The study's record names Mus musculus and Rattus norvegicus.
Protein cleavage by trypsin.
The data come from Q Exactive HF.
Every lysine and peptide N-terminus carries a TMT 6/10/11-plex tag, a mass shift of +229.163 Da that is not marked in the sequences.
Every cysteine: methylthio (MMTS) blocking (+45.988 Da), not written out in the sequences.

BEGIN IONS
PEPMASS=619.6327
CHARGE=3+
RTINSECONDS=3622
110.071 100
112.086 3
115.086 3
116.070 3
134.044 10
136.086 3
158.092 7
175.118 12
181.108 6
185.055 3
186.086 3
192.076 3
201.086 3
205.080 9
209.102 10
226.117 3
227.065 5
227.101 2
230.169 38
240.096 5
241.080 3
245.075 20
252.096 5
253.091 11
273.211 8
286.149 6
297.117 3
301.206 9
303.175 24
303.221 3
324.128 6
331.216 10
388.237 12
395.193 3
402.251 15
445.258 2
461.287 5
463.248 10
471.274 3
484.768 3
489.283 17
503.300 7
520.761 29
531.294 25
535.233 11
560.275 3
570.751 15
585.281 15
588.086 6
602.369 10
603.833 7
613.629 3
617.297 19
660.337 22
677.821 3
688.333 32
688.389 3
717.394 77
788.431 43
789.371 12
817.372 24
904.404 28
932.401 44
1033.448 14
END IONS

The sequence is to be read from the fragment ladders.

In neutral form, the 3+ precursor at m/z 619.6327 has a mass of 1855.876 Da.

y series, read from the C-terminus, starting from water plus a proton (19.018):
y1 175.118: +156.100 = R
y2 303.175: +128.057 = Q
y ion 560.275: +257.100 = a mass that would fit A + W, or E + Q
y ion 617.297: +57.022 = G
y ion 688.333: +71.036 = A
y ion 817.372: +129.039 = E
y ion 932.401: +115.029 = D
Gap between the last y ion and the whole peptide (MH+): 924.48 = a gap, left open

b ladder from the N-terminus, baseline proton = 1.007:
b1 301.206: +300.199 = A with the terminal +229.16
b2 388.237: +87.031 = S
b3 489.283: +101.046 = T
b4 602.369: +113.086 = L/I
b5 717.394: +115.025 = D
b6 788.431: +71.037 = A

From b 788.431, y 932.401 and the neutral mass: 137.06 = H

The steps fix ASTLDAHDEAG(257.100 Da)QR, where a mass stands for residues that they leave open. L is written for L/I.

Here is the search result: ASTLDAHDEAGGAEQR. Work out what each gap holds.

GAE accounts for the 257.100 gap (calc. 257.101).
The peptide's calculated mass is 1855.886 Da.

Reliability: 0.99
Matched peaks:
- immonium H, 110.07
- b5, 717.39
- y9, 932.40
- b6, 788.43
- tag ion, 230.17
- y7, 688.33
- b8 2+, 520.76
- y2, 303.18
- y8, 817.37
- internal DE, 245.08
- y6, 617.30
- b3, 489.28
- y11 2+, 570.75
- b9 2+, 585.28
- y1, 175.12
- b2, 388.24
- internal HD, 253.09
- y10 2+, 535.23
- b7 2+, 463.25
- b4, 602.37
- internal AH, 209.10
- b1, 301.21
- a1, 273.21
- y1-NH3, 158.09
- internal DAH, 324.13
- internal AH-CO, 181.11
- y2-NH3, 286.15
- internal DE-H2O, 227.07
- a3, 461.29
- b3-H2O, 471.27
- y5, 560.28
- internal EA, 201.09
- b12 2+, 677.82
- precursor-H2O 3+, 613.63
- immonium R-NH3, 112.09
- internal AGG, 186.09